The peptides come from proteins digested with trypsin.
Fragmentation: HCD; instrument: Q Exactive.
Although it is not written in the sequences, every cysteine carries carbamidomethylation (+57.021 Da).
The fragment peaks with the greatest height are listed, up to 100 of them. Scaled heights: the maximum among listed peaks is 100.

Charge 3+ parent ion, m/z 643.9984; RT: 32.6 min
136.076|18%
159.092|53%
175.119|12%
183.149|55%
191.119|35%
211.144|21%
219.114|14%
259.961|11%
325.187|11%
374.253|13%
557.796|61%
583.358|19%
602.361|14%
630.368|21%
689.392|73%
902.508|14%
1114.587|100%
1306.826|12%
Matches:
1. FAPLNSWPDNVSLDKAR: 90%
Monoisotopic mass: 1928.9745 Da; Neutral mass: 1928.973 Da; Order taken from the database: F1-A2, P3-W7, P8-D9, N10-V11, L13-D14, K15-A16
Interpreted peaks: 159.092 = immonium W | 175.119 = y1 | 183.149 = internal PL-CO | 191.119 = a2 | 211.144 = internal PL | 219.114 = b2 | 325.187 = internal PLN | 374.253 = y3 | 557.796 = y10^2 | 602.361 = y5 | 689.392 = y6 | 902.508 = y8 | 1114.587 = y10